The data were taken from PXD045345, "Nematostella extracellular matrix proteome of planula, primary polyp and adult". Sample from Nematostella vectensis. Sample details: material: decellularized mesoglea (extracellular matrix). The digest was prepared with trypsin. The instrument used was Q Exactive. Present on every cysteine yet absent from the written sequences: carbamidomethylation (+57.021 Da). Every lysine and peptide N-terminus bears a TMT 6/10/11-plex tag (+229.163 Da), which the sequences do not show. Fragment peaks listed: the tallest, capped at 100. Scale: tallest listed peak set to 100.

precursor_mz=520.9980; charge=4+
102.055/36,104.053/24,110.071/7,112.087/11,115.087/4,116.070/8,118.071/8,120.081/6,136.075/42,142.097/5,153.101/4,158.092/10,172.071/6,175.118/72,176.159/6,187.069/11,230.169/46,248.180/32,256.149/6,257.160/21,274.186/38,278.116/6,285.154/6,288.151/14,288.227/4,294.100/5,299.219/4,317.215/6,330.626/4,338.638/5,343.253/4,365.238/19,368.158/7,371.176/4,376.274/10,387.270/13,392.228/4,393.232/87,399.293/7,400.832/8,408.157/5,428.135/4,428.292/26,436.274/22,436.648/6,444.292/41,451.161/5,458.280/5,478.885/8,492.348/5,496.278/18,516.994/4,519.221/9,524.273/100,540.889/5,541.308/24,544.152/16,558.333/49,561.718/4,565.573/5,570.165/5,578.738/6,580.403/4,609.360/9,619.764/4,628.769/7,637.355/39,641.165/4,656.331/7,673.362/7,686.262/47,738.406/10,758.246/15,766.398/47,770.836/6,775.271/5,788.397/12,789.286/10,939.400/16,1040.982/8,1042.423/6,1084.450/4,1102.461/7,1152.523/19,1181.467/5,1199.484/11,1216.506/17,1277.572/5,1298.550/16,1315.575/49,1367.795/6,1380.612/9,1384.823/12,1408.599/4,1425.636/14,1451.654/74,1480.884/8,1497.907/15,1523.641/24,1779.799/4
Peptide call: none found
Observed mass: 2079.963 Da